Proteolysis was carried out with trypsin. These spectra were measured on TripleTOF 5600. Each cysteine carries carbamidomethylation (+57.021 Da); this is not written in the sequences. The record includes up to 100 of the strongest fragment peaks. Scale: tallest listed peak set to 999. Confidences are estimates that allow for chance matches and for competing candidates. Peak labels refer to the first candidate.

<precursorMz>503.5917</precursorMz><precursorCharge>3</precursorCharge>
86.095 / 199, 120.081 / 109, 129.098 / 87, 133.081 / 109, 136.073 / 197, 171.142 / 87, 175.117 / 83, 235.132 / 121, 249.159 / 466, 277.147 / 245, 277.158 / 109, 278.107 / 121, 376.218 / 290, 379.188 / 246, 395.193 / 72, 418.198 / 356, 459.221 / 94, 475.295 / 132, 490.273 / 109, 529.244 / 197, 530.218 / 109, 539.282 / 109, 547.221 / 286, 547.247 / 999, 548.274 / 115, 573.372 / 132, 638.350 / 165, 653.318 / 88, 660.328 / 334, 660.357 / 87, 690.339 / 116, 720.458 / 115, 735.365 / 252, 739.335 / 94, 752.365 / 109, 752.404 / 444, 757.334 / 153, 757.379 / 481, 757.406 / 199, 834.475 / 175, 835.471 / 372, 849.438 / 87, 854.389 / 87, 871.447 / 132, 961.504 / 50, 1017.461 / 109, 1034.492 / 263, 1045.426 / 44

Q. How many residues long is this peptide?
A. A total of 12 residues.

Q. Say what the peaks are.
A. 175.12: y(1) +R, 418.20: y(3) +QD, 547.25: y(4) +E, 660.33: y(5) +L, 757.38: y(6) +P, 379.19: y(6)++, 1034.49: y(8) +YN, 277.16: b(2) +YL, 376.22: b(3) +V, 475.30: b(4) +V, 638.35: b(5) +Y, 752.40: b(6) +N, 849.44: b(7) +P, 529.24: y(4)-H2O, 530.22: y(4)-NH3, 854.39: y(7)-NH3, 1017.46: y(8)-NH3, 735.37: b(6)-NH3, 249.16: a(2), 86.10: imm. L/I, 136.07: imm. Y

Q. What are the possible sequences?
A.
* YLVVYNPLEQDR (prob. 0.99)